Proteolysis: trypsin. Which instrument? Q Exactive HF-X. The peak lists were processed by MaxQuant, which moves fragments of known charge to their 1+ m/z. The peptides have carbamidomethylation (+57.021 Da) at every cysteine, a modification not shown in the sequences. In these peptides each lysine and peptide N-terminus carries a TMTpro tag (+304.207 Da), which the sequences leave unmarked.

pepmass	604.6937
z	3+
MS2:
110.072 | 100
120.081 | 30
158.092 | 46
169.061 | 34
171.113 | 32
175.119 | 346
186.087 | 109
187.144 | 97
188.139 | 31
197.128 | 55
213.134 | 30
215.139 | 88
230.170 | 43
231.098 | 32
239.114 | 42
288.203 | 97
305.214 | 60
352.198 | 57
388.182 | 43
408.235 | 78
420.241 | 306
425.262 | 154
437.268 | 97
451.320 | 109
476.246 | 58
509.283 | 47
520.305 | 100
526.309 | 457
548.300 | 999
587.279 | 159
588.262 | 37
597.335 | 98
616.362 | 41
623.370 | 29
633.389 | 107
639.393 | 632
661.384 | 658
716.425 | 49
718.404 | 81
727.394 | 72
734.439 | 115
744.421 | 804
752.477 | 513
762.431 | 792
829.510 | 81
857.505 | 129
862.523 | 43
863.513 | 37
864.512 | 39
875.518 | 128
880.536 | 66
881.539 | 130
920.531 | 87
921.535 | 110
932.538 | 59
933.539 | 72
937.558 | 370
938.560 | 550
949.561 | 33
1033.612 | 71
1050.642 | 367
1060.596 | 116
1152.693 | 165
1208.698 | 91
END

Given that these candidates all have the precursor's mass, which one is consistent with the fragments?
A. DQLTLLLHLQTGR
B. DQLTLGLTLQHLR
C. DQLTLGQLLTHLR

C fits best.

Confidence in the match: confident
Assigned peaks:
b2: 548.300
b4-H2O: 744.421
b4: 762.431
b3: 661.384
y5: 639.393
y6: 752.477
y4: 526.309
y8: 937.558
y9: 1050.642
y1: 175.119
b1: 420.241
y3: 425.262
b5-H2O: 857.505
b5: 875.518
b7: 1060.596
a4: 734.439
internal GQ: 186.087
a3: 633.389
imm. H: 110.072
a2: 520.305
internal LT-CO: 187.144
y2: 288.203
internal LT: 215.139
y8-NH3: 920.531
y3-NH3: 408.235
y9-NH3: 1033.612
y7: 880.536
intact tag: 305.214
b6: 932.538
internal LTH: 352.198
internal LT-H2O: 197.128
y4-NH3: 509.283
y1-NH3: 158.092
y7-H2O: 862.523
internal TH: 239.114
y7-NH3 M+1: 864.512
y7-NH3: 863.513
internal LG: 171.113
y3++: 213.134